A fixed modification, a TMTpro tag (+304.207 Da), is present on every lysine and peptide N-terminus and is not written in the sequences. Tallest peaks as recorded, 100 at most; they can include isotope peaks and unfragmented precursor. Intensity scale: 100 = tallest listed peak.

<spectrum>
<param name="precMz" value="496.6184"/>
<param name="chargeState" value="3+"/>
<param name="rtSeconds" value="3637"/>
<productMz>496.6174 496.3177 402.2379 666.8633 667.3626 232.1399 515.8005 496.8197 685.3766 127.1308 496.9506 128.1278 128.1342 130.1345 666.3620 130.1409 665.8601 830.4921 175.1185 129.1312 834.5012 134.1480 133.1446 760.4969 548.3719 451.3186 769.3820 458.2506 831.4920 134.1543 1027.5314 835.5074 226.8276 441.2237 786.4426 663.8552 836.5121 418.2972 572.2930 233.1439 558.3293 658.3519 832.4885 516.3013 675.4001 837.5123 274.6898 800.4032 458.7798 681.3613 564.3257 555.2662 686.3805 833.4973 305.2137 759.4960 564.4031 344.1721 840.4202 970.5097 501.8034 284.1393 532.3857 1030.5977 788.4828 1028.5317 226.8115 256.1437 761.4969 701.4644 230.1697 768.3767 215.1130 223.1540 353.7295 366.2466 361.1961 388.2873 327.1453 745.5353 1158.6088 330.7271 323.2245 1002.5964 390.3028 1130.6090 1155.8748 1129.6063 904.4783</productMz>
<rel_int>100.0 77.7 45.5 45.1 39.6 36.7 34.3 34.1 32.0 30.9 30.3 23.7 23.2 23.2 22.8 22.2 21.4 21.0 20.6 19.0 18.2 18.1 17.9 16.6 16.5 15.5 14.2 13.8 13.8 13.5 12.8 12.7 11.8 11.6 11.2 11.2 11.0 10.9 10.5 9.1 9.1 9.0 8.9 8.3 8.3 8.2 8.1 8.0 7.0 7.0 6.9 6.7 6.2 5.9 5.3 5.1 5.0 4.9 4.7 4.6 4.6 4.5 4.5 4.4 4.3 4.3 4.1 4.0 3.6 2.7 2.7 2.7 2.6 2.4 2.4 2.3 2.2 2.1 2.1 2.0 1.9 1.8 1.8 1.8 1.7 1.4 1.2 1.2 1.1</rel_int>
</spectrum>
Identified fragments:
175.1185 → y1
361.1961 → y2
458.2506 → y3
572.2930 → y4
685.3766 → y5
800.4032 → y6
970.5097 → y8
1027.5314 → y9
402.2379 → b5²⁺
458.7798 → b6²⁺
1030.5977 → b7
515.8005 → b7²⁺
564.3257 → b8²⁺
344.1721 → y2-NH3
441.2237 → y3-NH3
555.2662 → y4-NH3
558.3293 → b3-NH3
786.4426 → b5-NH3
1002.5964 → a7
496.6174 → parent³⁺
305.2137 → tag ion
127.1308 → reporter ion
128.1278 → reporter ion
128.1342 → reporter ion
129.1312 → reporter ion
130.1345 → reporter ion
130.1409 → reporter ion
133.1446 → reporter ion
134.1480 → reporter ion
134.1543 → reporter ion
496.9506 → parent³⁺ 13C
516.3013 → b7²⁺ 13C
686.3805 → y5 13C
1028.5317 → y9 13C
First choice: RGGLDINPWR
Assignment confidence: almost certain
Could also be: none
Theoretical neutral mass: 1486.8329 Da; Mass error: +0.3 ppm; Explained intensity: 50%; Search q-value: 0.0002; Precursor neutral mass: 1486.833 Da; Order not shown by the fragments: G3-L4

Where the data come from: Cleavage enzyme: trypsin. Which instrument? Orbitrap Fusion Lumos.